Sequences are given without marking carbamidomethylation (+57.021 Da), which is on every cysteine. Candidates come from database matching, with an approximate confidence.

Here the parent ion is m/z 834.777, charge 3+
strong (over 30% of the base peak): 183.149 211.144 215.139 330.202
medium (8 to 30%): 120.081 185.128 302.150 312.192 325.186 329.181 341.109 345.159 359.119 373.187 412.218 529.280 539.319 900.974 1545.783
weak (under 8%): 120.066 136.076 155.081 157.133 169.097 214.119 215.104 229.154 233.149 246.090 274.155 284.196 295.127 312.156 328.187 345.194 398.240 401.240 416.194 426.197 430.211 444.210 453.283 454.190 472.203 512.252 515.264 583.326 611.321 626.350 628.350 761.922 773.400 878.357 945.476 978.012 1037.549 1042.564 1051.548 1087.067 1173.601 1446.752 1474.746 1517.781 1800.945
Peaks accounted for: y1 +T 120.066, y2 +L 233.149, y3 +P 330.202, y4 +A 401.240, y20+++ 773.400, b2 +LA 185.128, b3 +V 284.196, b4 +N 398.240, b5 +M 529.280, b6 +V 628.350, b13++ 761.922, b15 +FM 1800.945, b15++ 900.974, b17++ +PG 978.012, b18++ +F 1051.548, b19++ +A 1087.067, y2-H2O 215.139, y3-H2O 312.192, b5-NH3 512.252, b6-NH3 611.321, a2 157.133, int(PG) 155.081, int(AP) 169.097, int(PL-CO) 183.149, int(PL) 211.144, int(VN) 214.119, int(NM) 246.090, int(PGF) 302.150, int(VNM) 345.159, int(PGFA) 373.187, int(AVNM) 416.194, int(PGFAPL) 583.326, imm F 120.081
Rank 1: LAVNMVPFPRLHFFMPGFAPLT
How sure: 99%
Runners-up: none close
Modified residues: none | Elemental formula: C122H180N28O25S2 | Calculated mass: 2501.3116 Da | Matched intensity: 68% | Cleavages seen: 12 of 21 | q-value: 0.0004 | Observed mass: 2501.309 Da | Termini: one end was not made by the enzyme

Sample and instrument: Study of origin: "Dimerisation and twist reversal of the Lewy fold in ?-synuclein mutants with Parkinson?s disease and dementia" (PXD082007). The origin of the sample is Homo sapiens. Experimental condition: material: brain; extract: sarkosyl-insoluble fraction; method: label-free LC-MS/MS, Q Exactive Plus. The digesting enzyme was trypsin. The peptide ions were fragmented by HCD.